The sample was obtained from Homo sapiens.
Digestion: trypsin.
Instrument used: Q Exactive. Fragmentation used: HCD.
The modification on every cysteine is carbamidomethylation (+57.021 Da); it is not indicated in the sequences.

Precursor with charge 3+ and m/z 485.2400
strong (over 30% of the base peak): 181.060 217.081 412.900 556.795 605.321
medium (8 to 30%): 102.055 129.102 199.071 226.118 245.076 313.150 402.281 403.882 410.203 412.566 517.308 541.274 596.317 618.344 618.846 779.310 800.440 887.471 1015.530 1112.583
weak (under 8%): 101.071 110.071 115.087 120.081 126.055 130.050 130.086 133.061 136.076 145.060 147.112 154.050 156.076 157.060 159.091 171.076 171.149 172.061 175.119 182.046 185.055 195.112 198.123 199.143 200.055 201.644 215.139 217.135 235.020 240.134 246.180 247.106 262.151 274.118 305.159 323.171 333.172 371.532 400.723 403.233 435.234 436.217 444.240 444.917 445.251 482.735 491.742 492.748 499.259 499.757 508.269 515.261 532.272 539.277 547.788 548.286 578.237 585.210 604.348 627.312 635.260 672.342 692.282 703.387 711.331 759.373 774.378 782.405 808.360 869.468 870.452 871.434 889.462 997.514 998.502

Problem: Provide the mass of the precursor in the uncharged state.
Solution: (m/z − 1.00728) × 3 = 1452.698 Da.

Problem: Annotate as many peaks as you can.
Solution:
147.112 → y1
246.180 → y2
402.281 → y3
201.644 → y3++
517.308 → y4
703.387 → y5
800.440 → y6
400.723 → y6++
887.471 → y7
444.240 → y7++
1015.530 → y8
508.269 → y8++
1112.583 → y9
556.795 → y9++
371.532 → y9+++
605.321 → y10++
403.882 → y10+++
245.076 → b2
129.102 → y1-H2O
130.086 → y1-NH3
869.468 → y7-H2O
870.452 → y7-NH3
435.234 → y7-H2O++
997.514 → y8-H2O
998.502 → y8-NH3
499.259 → y8-H2O++
499.757 → y8-NH3++
547.788 → y9-H2O++
548.286 → y9-NH3++
596.317 → y10-H2O++
217.081 → a2
195.112 → internal-PP
198.123 → internal-PQ-CO
226.118 → internal-PQ
313.150 → internal-PQS
323.171 → internal-PPQ
410.203 → internal-PPQS
101.071 → immonium Q
102.055 → immonium E
159.091 → immonium W

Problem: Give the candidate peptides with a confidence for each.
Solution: DEPPQSPWDRVK, probability 0.99